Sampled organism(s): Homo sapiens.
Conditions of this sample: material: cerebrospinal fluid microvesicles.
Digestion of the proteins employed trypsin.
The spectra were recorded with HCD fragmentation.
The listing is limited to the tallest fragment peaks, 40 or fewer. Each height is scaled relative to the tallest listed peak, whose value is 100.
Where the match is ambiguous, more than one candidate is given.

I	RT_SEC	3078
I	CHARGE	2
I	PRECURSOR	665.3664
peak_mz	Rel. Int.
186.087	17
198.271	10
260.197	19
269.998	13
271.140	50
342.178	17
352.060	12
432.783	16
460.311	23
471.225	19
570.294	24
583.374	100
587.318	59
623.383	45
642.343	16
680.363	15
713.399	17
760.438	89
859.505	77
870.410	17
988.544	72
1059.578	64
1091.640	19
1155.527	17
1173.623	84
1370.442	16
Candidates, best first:
- GVNAEVHYSLLK (prob. 99%)
Modified residues: none
Monoisotopic mass: 1328.7089 Da
Mass error: +7.1 ppm
Intensity explained: 73%
Bond coverage: 8 of 11
Organism: Homo sapiens
Precursor neutral mass: 1328.718 Da
What each peak is: 260.197: y2 +LK | 460.311: y4 +SL | 623.383: y5 +Y | 760.438: y6 +H | 859.505: y7 +V | 988.544: y8 +E | 1059.578: y9 +A | 1173.623: y10 +N | 587.318: y10++ | 271.140: b3 +GVN | 342.178: b4 +A | 471.225: b5 +E | 570.294: b6 +V | 870.410: b8 +HY | 186.087: internal-NA